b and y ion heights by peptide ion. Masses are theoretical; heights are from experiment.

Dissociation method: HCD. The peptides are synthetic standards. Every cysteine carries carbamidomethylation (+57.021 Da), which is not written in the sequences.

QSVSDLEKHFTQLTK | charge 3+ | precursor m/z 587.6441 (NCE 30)
147.113, Intensität 170 [y1]
216.098, Intensität 100 [b2]
248.160, Intensität 150 [y2]
361.245, Intensität 50 [y3]
437.743, Intensität 310 [y7²⁺]
489.303, Intensität 40 [y4]
501.790, Intensität 160 [y8²⁺]
566.311, Intensität 130 [y9²⁺]
590.351, Intensität 170 [y5]
622.854, Intensität 350 [y10²⁺]
636.815, Intensität 20 [b11²⁺]
680.367, Intensität 270 [y11²⁺]
723.883, Intensität 1000 [y12²⁺]
737.419, Intensität 290 [y6]
773.417, Intensität 390 [y13²⁺]
807.910, Intensität 50 [b14²⁺]
816.933, Intensität 260 [y14²⁺]
874.478, Intensität 280 [y7]
1002.573, Intensität 50 [y8]
1131.616, Intensität 20 [y9]

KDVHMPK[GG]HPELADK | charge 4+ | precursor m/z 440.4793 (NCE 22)
147.113, Intensität 140 [y1]
240.632, Intensität 80 [b4²⁺]
244.129, Intensität 20 [b2]
262.140, Intensität 20 [y2]
306.152, Intensität 40 [b5²⁺]
333.177, Intensität 20 [y3]
336.682, Intensität 1000 [y6²⁺]
343.198, Intensität 20 [b3]
363.187, Intensität 40 [b8³⁺]
383.540, Intensität 50 [y9³⁺]
427.220, Intensität 140 [y10³⁺]
438.552, Intensität 40 [b10³⁺]
446.261, Intensität 100 [y4]
472.907, Intensität 30 [y11³⁺]
480.257, Intensität 210 [b4]
499.926, Intensität 30 [b12³⁺]
505.929, Intensität 100 [y12³⁺]
538.268, Intensität 270 [b13³⁺]
544.277, Intensität 970 [b8²⁺]
574.807, Intensität 470 [y9²⁺]
575.304, Intensität 340 [y5]
611.297, Intensität 50 [b5]
640.327, Intensität 130 [y10²⁺]
657.325, Intensität 20 [b10²⁺]
672.356, Intensität 90 [y6]
708.856, Intensität 20 [y11²⁺]

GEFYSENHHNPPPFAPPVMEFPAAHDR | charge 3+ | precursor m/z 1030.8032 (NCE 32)
175.119, Intensität 120 [y1]
187.071, Intensität 50 [b2]
290.146, Intensität 20 [y2]
334.140, Intensität 60 [b3]
407.204, Intensität 10 [y7²⁺]
427.205, Intensität 30 [y3]
497.203, Intensität 10 [b4]
498.242, Intensität 20 [y4]
537.245, Intensität 20 [y9²⁺]
569.279, Intensität 30 [y5]
586.779, Intensität 10 [y10²⁺]
608.244, Intensität 140 [b10²⁺]
635.306, Intensität 100 [y11²⁺]
656.771, Intensität 200 [b11²⁺]
666.332, Intensität 250 [y6]
683.832, Intensität 1000 [y12²⁺]
705.297, Intensität 170 [b12²⁺]
753.823, Intensität 50 [b13²⁺]
813.400, Intensität 210 [y7]
827.358, Intensität 80 [b14²⁺]
841.411, Intensität 20 [y15²⁺]
862.876, Intensität 140 [b15²⁺]
889.938, Intensität 130 [y16²⁺]
911.403, Intensität 40 [b16²⁺]
938.464, Intensität 90 [y17²⁺]
942.443, Intensität 140 [y8]
964.380, Intensität 50 [b8]
1073.483, Intensität 200 [y9]
1101.438, Intensität 100 [b9]
1172.552, Intensität 60 [y10]
1215.481, Intensität 370 [b10]
1269.604, Intensität 270 [y11]
1312.534, Intensität 60 [b11]
1366.657, Intensität 390 [y12]
1409.587, Intensität 20 [b12]
1437.694, Intensität 50 [y13]
1653.708, Intensität 10 [b14]
1724.745, Intensität 70 [b15]

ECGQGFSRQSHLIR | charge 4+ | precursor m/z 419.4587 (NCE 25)
175.119, Intensität 30 [y1]
269.677, Intensität 10 [y4²⁺]
288.203, Intensität 30 [y2]
290.081, Intensität 10 [b2]
332.861, Intensität 50 [y8³⁺]
381.884, Intensität 80 [y9³⁺]
400.891, Intensität 680 [y10³⁺]
401.287, Intensität 80 [y3]
443.578, Intensität 80 [y11³⁺]
462.585, Intensität 1000 [y12³⁺]
498.789, Intensität 110 [y8²⁺]
515.928, Intensität 120 [y13³⁺]
538.346, Intensität 20 [y4]
572.323, Intensität 80 [y9²⁺]
600.833, Intensität 820 [y10²⁺]
693.373, Intensität 10 [y12²⁺]